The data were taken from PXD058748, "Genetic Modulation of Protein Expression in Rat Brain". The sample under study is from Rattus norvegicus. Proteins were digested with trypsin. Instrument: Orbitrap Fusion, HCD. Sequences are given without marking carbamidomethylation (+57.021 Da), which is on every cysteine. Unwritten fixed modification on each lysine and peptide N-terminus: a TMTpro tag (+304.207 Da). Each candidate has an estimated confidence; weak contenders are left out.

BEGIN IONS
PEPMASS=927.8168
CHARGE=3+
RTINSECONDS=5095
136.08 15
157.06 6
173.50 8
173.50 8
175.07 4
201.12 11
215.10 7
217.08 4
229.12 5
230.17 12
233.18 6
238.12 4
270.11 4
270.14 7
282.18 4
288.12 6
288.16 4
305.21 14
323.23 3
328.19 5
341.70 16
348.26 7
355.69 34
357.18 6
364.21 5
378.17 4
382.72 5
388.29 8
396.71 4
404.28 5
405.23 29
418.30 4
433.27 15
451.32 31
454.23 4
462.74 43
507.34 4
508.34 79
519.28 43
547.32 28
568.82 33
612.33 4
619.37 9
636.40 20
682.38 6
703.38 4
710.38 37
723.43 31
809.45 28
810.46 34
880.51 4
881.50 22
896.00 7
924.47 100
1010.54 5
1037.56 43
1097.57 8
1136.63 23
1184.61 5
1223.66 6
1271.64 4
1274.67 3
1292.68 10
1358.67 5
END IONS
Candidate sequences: {"QNYVDLVSSLSSSSEASSQGK": "99%"}
Elemental formula: C105[13C]14H195N27[15N]4O44
Monoisotopic mass: 2780.4325 Da
Error: -1.4 ppm
Taxon: Rattus norvegicus
Precursor neutral mass: 2780.429 Da
Order not fixed by the main ion series: S9-L10
Matched peaks: [(924.47, "b5+"), (508.34, "y2+"), (1037.56, "b6+"), (710.38, "b3+"), (810.46, "y5+"), (723.43, "y4+"), (451.32, "y1+"), (547.32, "b2+"), (809.45, "b4+"), (1136.63, "b7+"), (881.50, "y6+"), (636.40, "y3+"), (433.27, "b1+"), (136.08, "imm Y"), (305.21, "tag ion"), (201.12, "int SL"), (1292.68, "b9-H2O+"), (619.37, "y3-NH3+"), (1097.57, "y8+"), (215.10, "int VD"), (270.14, "int SSL-H2O"), (157.06, "int SS-H2O"), (1223.66, "b8+"), (682.38, "a3+"), (288.12, "int SEA"), (229.12, "int DL"), (1184.61, "y9+"), (1358.67, "y11+"), (328.19, "int VDL"), (1010.54, "y7+"), (288.16, "int SSL"), (175.07, "int SS"), (270.11, "int SEA-H2O"), (1271.64, "y10+"), (217.08, "int SE"), (378.17, "int YVD")]